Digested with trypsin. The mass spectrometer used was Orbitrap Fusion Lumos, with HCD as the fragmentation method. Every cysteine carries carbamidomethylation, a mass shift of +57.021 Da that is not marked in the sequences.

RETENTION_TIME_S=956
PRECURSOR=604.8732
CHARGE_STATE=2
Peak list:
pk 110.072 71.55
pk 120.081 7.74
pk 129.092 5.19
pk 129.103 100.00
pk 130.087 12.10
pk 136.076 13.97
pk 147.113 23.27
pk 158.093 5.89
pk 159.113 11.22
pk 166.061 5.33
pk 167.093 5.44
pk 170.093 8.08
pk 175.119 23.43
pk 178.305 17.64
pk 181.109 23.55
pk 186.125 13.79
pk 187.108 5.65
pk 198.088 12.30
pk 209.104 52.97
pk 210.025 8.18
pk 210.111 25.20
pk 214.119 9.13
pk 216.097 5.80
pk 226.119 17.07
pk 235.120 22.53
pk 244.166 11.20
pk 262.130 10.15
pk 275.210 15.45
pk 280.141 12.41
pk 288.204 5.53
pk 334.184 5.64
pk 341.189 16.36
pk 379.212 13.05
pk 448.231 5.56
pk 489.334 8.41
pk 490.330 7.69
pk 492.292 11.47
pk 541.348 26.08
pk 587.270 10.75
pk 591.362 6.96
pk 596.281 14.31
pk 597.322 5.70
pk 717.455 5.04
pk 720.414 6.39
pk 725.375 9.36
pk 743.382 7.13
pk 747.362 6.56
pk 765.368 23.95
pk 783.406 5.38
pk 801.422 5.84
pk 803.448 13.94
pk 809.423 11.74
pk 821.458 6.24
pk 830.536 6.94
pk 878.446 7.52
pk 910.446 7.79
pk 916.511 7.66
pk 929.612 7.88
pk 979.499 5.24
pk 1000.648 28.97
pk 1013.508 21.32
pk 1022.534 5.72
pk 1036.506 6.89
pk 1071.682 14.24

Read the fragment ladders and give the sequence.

The precursor m/z of 604.8732 at charge 2+ translates to a neutral mass of 1207.732 Da.

For the y series, read from the C-terminus and start from water plus a proton (19.018):
y1 147.113: +128.095 = K
y2 275.210: +128.097 = K
y4 489.334: +214.124 = possibly L/I + T
y6 717.455: +228.121 = possibly D + L/I, or E + V
y7 830.536: +113.081 = L/I
y8 929.612: +99.076 = V
y9 1000.648: +71.036 = A
y10 1071.682: +71.034 = A
Delta mass, final y ion to intact peptide (MH+): 137.06 = H

b ions, from the N-terminus, starting at a proton (1.007):
b2 209.104: +208.097 = possibly A + H
b3 280.141: +71.037 = A
b4 379.212: +99.071 = V
b5 492.292: +113.080 = L/I
b6 591.362: +99.070 = V
b7 720.414: +129.052 = E
b8 821.458: +101.044 = T
Beyond the last b ion, up to the whole peptide (MH+, less water): 369.27 = residues not identified by this step

The complement of y 275.210 lies 113.08 from b 821.458: L/I

Matched peptide: HAAVLVETIKK. Calculated mass: 1207.729 Da. Telling L from I takes more than these masses.

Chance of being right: 0.99
Peak assignments: 110.07 H immonium; 129.10 y1-H2O; 130.09 y1-NH3; 147.11 y1; 181.11 a2; 209.10 b2; 262.13 b3-H2O; 275.21 y2; 280.14 b3; 379.21 b4; 489.33 y4; 492.29 b5; 591.36 b6; 717.46 y6; 720.41 b7; 803.45 b8-H2O; 821.46 b8; 830.54 y7; 916.51 b9-H2O; 929.61 y8; 1000.65 y9; 1071.68 y10